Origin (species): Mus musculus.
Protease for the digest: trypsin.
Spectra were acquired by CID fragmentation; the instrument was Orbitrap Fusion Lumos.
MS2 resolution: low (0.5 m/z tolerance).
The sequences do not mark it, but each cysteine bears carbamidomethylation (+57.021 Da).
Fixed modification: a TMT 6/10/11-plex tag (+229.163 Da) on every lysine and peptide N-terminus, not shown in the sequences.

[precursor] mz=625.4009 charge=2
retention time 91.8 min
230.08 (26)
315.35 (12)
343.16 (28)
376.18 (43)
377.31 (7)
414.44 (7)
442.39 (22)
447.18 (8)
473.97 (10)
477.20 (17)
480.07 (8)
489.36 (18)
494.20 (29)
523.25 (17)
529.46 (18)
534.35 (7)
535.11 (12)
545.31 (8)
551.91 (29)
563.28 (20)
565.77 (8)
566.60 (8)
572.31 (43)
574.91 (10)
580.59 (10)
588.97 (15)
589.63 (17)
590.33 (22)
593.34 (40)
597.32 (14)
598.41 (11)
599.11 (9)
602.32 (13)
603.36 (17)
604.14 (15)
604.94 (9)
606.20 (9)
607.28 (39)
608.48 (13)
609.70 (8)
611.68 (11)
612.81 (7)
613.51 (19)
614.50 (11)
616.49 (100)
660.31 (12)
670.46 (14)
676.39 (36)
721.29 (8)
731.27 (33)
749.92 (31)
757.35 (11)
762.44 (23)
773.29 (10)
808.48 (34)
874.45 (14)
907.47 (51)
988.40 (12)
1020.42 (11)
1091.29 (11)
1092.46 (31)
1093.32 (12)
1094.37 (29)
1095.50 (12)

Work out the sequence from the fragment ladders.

Precursor (2+) at m/z 625.4009: neutral mass 1248.787 Da.

Start at 19.018 (water plus a proton) and follow the y series from the C-terminus:
y1 376.18: +357.16 = K(+229.16)
y2 477.20: +101.02 = T
y3 590.33: +113.13 = L/I
y4 721.29: +130.96 = M
y5 808.48: +87.19 = S
y6 907.47: +98.99 = V
Taking the last y ion from MH+ leaves 342.32 = L/I with the terminal +229.16

We read the b series from the N-terminus, starting from a proton (1.007):
b1 343.16: +342.15 = L/I with the terminal +229.16
b2 442.39: +99.23 = V
b4 660.31: +217.92 = possibly A + F, or A + M(+15.99), or M + S
b5 773.29: +112.98 = L/I
b6 874.45: +101.16 = T
Taking water and the last b ion from MH+ leaves 357.33 = K(+229.16)

With a calculated mass of 1248.788 Da, IVSMLTK is the matched peptide. Note that the steps do not separate L from I.

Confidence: very strong
Fragment matches: {"376.18": "y_1", "477.20": "y_2", "590.33": "y_3", "721.29": "y_4", "808.48": "y_5", "907.47": "y_6", "343.16": "b_1", "442.39": "b_2", "660.31": "b_4", "773.29": "b_5", "874.45": "b_6", "572.31": "y_3-H2O", "414.44": "a_2", "616.49": "precursor-H2O++", "377.31": "y_1 isotope"}